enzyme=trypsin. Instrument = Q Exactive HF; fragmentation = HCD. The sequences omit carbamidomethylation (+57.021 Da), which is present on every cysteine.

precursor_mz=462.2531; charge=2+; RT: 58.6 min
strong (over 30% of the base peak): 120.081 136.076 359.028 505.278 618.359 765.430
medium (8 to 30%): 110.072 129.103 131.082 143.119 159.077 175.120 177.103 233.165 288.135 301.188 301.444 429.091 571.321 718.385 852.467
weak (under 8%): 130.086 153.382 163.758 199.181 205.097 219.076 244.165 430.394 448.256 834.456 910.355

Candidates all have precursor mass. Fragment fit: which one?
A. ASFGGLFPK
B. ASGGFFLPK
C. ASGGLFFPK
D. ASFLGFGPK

Answer D: ASFLGFGPK. Series b and y, matched ions: 5 for A, 4 for B, 4 for C and 8 for D.

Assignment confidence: 0.99
Peaks accounted for: 120.081 [imm. F], 129.103 [y1-H2O], 130.086 [y1-NH3], 131.082 [a2], 159.077 [b2], 177.103 [int GF-CO], 205.097 [int GF], 244.165 [y2], 288.135 [b3-H2O], 301.188 [y3], 448.256 [y4], 505.278 [y5], 618.359 [y6], 765.430 [y7], 834.456 [y8-H2O], 852.467 [y8]